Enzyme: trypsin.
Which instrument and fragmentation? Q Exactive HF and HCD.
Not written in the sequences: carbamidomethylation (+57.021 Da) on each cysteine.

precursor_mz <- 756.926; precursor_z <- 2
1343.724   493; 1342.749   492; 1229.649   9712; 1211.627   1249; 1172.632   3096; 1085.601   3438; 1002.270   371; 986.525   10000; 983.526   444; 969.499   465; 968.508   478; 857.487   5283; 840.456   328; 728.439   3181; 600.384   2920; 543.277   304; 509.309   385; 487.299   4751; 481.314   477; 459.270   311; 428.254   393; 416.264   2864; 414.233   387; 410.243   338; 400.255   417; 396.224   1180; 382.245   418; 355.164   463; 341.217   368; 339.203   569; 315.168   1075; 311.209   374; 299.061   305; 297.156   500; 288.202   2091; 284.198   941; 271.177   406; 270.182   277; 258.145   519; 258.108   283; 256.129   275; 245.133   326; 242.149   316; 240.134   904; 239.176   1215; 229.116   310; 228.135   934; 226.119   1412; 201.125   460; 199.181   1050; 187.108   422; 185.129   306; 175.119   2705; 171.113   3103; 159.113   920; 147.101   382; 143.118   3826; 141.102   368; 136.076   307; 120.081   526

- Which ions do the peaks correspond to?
  143.118 a2; 159.113 internal SV-CO; 171.113 b2; 175.119 y1; 185.129 internal LA; 187.108 internal SV; 240.134 internal IGS-H2O; 242.149 internal QL; 258.108 internal EQ; 258.145 internal IGS; 271.177 y2-NH3; 284.198 b3; 288.202 y2; 341.217 b4; 400.255 a5; 410.243 b5-H2O; 416.264 y3; 428.254 b5; 487.299 y4; 509.309 b6-H2O; 600.384 y5; 728.439 y6; 840.456 y7-NH3; 857.487 y7; 968.508 y8-H2O; 969.499 y8-NH3; 986.525 y8; 1085.601 y9; 1172.632 y10; 1211.627 y11-H2O; 1229.649 y11; 1342.749 y12

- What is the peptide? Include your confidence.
  GLIGSVEEQLAQLR
Chance of being right: 0.99
Competing matches: n/a